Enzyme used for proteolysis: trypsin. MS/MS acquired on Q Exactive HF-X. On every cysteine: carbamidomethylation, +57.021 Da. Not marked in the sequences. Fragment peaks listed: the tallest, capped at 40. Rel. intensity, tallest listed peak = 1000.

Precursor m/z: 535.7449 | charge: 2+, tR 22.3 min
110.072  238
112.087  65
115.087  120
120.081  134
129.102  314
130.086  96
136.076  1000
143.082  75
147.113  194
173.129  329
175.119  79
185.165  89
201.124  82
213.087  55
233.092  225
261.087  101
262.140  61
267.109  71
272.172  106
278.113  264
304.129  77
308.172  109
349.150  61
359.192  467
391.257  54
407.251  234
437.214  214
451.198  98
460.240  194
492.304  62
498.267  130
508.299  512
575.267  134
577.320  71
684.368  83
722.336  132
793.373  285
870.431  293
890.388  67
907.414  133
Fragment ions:
y1: 147.11
y2: 262.14
y3: 359.19
y4: 460.24
y5: 575.27
y6: 722.34
y7: 793.37
y8: 907.41
b2: 278.11
b3: 349.15
y1-H2O: 129.10
y1-NH3: 130.09
y8-NH3: 890.39
b2-NH3: 261.09
int(PD): 213.09
Imm-F: 120.08
Imm-Y: 136.08
Best match: YNAFDTPDK
Certainty: secure
Mass error: +3.4 ppm | Residues the ladder does not order: none